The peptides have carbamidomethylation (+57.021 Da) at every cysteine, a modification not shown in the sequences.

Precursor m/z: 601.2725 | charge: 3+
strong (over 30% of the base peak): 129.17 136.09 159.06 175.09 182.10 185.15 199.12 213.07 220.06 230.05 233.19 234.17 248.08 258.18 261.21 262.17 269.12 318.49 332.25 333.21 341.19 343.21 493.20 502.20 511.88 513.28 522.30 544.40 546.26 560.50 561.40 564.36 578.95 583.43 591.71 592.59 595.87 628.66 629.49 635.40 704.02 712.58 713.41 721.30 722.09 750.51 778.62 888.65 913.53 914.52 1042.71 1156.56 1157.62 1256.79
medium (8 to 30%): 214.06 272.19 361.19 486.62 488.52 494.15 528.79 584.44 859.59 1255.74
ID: CSLWVNEYDACTKR
Match probability: 99%
Runners-up: none
Modified residues: only the fixed ones; Chemical formula: C76H116N22O25S2; Precursor mass error: +1.8 ppm; Explained intensity: 33%; Bonds covered: 9 of 13; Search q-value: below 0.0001; Protein match: Ubiquinol-cytochrome c reductase hinge protein, putative (TGME49_320140, A0A125YU99); Position in protein: 41-54; Precursor neutral mass: 1800.796 Da
Fragment annotation: immonium Y at 136.09 | immonium W at 159.06 | y1+ at 175.09 | a2+ at 220.06 | b2+ at 248.08 | b3+ at 361.19 | y4+ at 564.36 | y9++ at 578.95 | y10++ at 628.66 | y5+ at 635.40 | y11++ at 721.30 | y6+ or b12++ at 750.51 | y7+ at 913.53 | y7+ 13C at 914.52 | y8+ at 1042.71 | y9+ at 1156.56 | y9+ 13C at 1157.62 | y10+ at 1255.74

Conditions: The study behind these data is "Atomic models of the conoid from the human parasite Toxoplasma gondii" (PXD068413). The biological source of the sample is Toxoplasma gondii. Digested with trypsin. Instrument used: Orbitrap Eclipse. The fragment scans are low resolution (about ±0.5 m/z).